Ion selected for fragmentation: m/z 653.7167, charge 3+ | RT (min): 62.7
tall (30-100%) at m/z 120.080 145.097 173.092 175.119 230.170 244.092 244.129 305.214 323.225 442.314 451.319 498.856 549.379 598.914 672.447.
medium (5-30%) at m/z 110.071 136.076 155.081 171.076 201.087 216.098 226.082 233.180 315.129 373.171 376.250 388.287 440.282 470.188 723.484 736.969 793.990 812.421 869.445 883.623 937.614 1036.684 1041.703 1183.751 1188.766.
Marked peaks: [(451.319, "y1 +K[+304.2071]"), (883.623, "y2 +K[+304.2071]"), (442.314, "y2^2"), (498.856, "y3^2 +L"), (549.379, "y4^2 +T"), (598.914, "y5^2 +V"), (672.447, "y6^2 +F"), (736.969, "y7^2 +E"), (793.990, "y8^2 +N"), (173.092, "b2 +TA"), (244.129, "b3 +A"), (373.171, "b4 +E"), (155.081, "b2-H2O"), (470.188, "b5-NH3"), (145.097, "a2"), (201.087, "internal-AE"), (216.098, "internal-EN-CO"), (226.082, "internal-EN-H2O"), (244.092, "internal-EN"), (315.129, "internal-AEN"), (120.080, "imm(F)"), (305.214, "intact tag")]
Likeliest peptide: TAAENEFVTLK[+304.2071]K[+304.2071]
Conf.: 0.99
Formula: C76[13C]14H149N17[15N]4O26; Precursor mass error: -2.6 ppm; Share of listed intensity explained: 70%; Backbone bonds with an ion: 10 of 11; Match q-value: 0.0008; Order not fixed by the main ion series: T1-A2

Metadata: The sample was prepared from Homo sapiens. Protease for the digest: trypsin. Instrument: Orbitrap Exploris 480 (fragmentation by HCD).